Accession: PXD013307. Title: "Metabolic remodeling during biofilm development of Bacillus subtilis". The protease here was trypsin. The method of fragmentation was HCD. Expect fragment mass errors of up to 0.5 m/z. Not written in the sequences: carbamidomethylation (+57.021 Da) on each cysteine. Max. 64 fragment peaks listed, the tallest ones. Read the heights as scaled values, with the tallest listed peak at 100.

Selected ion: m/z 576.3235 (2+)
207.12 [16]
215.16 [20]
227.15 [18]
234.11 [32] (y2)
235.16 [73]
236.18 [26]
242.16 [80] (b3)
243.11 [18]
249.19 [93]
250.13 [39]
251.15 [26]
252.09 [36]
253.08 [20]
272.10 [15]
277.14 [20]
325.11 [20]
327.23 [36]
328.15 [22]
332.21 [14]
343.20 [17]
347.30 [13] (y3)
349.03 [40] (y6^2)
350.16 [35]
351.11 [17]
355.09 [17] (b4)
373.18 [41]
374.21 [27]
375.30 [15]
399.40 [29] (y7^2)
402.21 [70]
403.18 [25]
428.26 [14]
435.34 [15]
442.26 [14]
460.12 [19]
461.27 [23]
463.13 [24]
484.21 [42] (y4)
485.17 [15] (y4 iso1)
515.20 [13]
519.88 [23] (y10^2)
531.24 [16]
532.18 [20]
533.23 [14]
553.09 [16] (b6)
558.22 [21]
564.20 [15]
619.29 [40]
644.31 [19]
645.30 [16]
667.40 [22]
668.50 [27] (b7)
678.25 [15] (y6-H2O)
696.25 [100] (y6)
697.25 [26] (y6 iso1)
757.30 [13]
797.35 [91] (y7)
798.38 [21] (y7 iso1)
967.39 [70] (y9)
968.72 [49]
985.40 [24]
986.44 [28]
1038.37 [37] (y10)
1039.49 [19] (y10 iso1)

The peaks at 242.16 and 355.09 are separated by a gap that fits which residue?
Gap of 112.93 observed, consistent with residue mass 113.08 for leucine or isoleucine (L/I).

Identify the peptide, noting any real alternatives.
IAGITPDHLSK
Estimated probability: 0.99

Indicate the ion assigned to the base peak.
The ion at m/z 696.25 is y6, corresponding to the last 6 residues (PDHLSK), charge 1+.

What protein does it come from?
Gluconokinase (gntK, P12011), residues 196 to 206.

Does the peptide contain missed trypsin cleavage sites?
No missed sites.